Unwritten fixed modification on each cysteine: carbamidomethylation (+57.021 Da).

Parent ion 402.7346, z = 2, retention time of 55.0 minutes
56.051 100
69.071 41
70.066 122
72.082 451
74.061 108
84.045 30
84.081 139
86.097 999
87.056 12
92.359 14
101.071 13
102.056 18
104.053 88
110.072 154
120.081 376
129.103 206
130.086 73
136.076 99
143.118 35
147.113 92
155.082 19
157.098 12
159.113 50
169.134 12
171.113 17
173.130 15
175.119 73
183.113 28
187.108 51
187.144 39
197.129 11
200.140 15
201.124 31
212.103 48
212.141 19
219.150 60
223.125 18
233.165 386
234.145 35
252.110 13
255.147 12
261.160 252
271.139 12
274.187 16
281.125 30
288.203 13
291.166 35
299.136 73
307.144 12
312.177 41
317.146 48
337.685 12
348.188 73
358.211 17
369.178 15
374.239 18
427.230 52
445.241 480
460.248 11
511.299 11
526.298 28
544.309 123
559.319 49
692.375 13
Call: IFVPGGSK (confidence 0.99)
Chemical formula: C38H61N9O10; Error: +0.6 ppm; Bonds covered: 6 of 7; Precursor neutral mass: 803.455 Da; Residues whose order the peaks leave open: I1-F2
Matched peaks:
  70.066 P immonium
  72.082 V immonium
  84.081 K-NH3 immonium
  86.097 L/I immonium
  120.081 F immonium
  129.103 y1-H2O
  130.086 y1-NH3
  147.113 y1
  155.082 int. PG
  169.134 int. VP-CO
  197.129 int. VP
  212.103 int. PGG
  223.125 y5++
  233.165 a2
  234.145 y2
  261.160 b2
  291.166 y3
  299.136 int. PGGS
  348.188 y4
  427.230 y5-H2O
  445.241 y5
  526.298 y6-H2O
  544.309 y6

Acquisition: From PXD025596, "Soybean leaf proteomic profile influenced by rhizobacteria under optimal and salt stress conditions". Biological source: Glycine max. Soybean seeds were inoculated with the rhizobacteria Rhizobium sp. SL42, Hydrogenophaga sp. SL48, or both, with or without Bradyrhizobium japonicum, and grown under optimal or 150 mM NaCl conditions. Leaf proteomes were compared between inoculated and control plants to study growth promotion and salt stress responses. Leaf protein extracted with a plant total protein kit after methanol/acetone washes, tryptic digestion, shotgun LC-MS/MS on Orbitrap, Mascot search against soybean RefSeq. The sample: material: leaf; setting: growth chamber, vermiculite; time: 28 days after planting. Digestion: trypsin. Instrument = Q Exactive HF.